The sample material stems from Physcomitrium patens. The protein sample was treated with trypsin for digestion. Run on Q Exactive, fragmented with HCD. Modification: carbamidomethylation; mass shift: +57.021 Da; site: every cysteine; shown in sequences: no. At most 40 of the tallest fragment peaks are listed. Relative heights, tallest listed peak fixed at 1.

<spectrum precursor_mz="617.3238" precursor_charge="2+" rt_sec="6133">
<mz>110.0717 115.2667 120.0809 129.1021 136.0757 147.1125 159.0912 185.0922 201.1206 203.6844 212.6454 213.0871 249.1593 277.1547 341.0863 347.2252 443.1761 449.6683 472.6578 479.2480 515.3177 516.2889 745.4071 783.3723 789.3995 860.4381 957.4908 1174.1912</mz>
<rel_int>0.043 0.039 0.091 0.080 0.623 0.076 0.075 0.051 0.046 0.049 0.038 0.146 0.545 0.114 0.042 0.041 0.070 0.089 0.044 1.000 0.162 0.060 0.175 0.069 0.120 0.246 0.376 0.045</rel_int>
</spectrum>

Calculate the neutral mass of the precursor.
From (m/z − 1.00728) × 2 we get 1232.633 Da.

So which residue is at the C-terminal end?
Lysine [K].

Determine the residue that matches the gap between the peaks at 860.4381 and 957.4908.
Observed difference: 97.0527. Matching residue: proline (P). Residue mass: 97.0528.

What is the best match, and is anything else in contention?
YLPDETPASLK
Conf.: firm

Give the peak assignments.
129.1021 (y1-H2O) | 136.0757 (imm(Y)) | 147.1125 (y1) | 185.0922 (PD-CO internal) | 213.0871 (PD internal) | 249.1593 (a2) | 277.1547 (b2) | 347.2252 (y3) | 443.1761 (PDET internal) | 479.2480 (y9 2+) | 515.3177 (y5) | 745.4071 (y7) | 860.4381 (y8) | 957.4908 (y9)

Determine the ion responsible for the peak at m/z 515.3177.
Identity of m/z 515.3177: y5 - the last 5 residues (PASLK), charge 1+.

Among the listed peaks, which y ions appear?
y1, y3, y5, y7, y8 and y9.

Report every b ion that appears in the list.
b2.

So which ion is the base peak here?
The signal at m/z 479.2480 is annotated y9 2+: the last 9 residues (PDETPASLK), charge 2+.